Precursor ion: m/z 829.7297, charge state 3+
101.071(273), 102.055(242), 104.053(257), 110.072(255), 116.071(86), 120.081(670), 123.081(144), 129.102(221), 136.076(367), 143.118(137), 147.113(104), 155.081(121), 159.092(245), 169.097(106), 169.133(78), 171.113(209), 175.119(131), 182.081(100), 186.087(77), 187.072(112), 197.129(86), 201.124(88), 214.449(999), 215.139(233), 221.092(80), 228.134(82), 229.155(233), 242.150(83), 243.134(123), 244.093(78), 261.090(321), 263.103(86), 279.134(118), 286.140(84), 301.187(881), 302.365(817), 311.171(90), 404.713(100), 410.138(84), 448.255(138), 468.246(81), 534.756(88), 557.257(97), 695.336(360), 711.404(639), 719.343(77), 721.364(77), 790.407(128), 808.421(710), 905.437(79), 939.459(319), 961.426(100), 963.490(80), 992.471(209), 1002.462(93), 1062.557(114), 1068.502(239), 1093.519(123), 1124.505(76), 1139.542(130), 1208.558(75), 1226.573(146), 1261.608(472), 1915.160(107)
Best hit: HSVIEEIMEASPATSAEQEFPGK
Confidence: confident, 99%
Other candidates: none
PTMs: none
Theoretical neutral mass: 2486.1635 Da
Error: +1.5 ppm
Explained intensity: 54%
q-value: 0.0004
Protein match: Glycerol-3-phosphate acyltransferase (plsY, Q5ZT09)
Organism: Legionella pneumophila
Ions assigned: 147.113 y1; 301.187 y3; 448.255 y4; 905.437 y8; 992.471 y9; 1093.519 y10; 1261.608 y12; 695.336 b6; 808.421 b7; 404.713 b7^2+; 939.459 b8; 1068.502 b9; 534.756 b9^2+; 1139.542 b10; 1226.573 b11; 129.102 y1-H2O; 790.407 b7-H2O; 1208.558 b11-H2O; 155.081 int(PG); 169.097 int(PA); 215.139 int(IE-CO); 243.134 int(IE); 261.090 int(ME); 557.257 int(PATSAE); 101.071 imm Q; 102.055 imm E; 104.053 imm M; 110.072 imm H; 120.081 imm F

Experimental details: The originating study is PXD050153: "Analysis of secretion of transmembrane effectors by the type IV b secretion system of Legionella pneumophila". Sample species: Legionella pneumophila. The protein sample was treated with trypsin for digestion. Fragmentation was carried out by HCD, with Q Exactive as the instrument.